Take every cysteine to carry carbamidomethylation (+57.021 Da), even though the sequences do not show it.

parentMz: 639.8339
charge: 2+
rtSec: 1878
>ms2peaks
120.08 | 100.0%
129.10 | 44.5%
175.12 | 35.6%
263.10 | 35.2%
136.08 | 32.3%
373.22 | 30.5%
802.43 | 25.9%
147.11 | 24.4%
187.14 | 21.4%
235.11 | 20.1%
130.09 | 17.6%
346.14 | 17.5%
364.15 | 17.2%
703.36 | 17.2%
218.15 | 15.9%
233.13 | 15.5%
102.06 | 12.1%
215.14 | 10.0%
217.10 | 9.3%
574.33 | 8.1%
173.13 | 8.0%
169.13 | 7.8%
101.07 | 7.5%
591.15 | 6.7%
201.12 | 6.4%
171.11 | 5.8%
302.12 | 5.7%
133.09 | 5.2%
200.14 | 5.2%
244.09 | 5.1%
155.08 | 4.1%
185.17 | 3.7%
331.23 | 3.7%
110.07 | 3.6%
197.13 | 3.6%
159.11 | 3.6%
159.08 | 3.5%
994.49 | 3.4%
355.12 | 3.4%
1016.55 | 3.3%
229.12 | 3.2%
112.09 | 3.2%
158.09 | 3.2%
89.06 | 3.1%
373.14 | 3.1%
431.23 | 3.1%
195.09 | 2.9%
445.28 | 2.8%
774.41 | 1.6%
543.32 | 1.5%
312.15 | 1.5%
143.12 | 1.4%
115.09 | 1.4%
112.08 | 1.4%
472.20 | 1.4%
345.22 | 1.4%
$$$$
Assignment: FDTLVEENIAK
Probability correct: 99%
Lower-ranked matches: nothing close
Modified residues: none
Formula: C57H91N13O20
Theoretical neutral mass: 1277.6503 Da
Matched intensity: 66%
Bonds covered: 9 of 10
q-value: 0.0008
From protein: Probable 26S proteasome regulatory subunit rpn-6.2 (LMXM_02_0370, E9AJK0)
Residues: 469-479
Measured neutral mass: 1277.653 Da
Assignments: 120.08 is F immonium, 129.10 is y1-H2O, 263.10 is b2, 802.43 is y7, 147.11 is y1, 187.14 is int TL-CO, 235.11 is a2, 130.09 is y1-NH3, 346.14 is b3-H2O, 364.15 is b3, 703.36 is y6, 218.15 is y2, 102.06 is E immonium, 215.14 is int TL, 574.33 is y5, 201.12 is y2-NH3, 200.14 is y2-H2O, 244.09 is int EN, 331.23 is y3, 197.13 is int TL-H2O, 355.12 is int EEN-H2O, 1016.55 is y9, 229.12 is int VE, 373.14 is int EEN, 445.28 is y4, 472.20 is int VEEN

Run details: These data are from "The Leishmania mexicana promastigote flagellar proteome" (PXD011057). Material from Leishmania mexicana MHOM/GT/2001/U1103 was analysed. Conditions of this sample: run type: fraction series; time: promastigote stage; material: deflagellated cell bodies; extract: detergent-soluble (1% octylglucoside supernatant); fraction: gel slice 3. Digestion: trypsin. Data acquired on Q Exactive.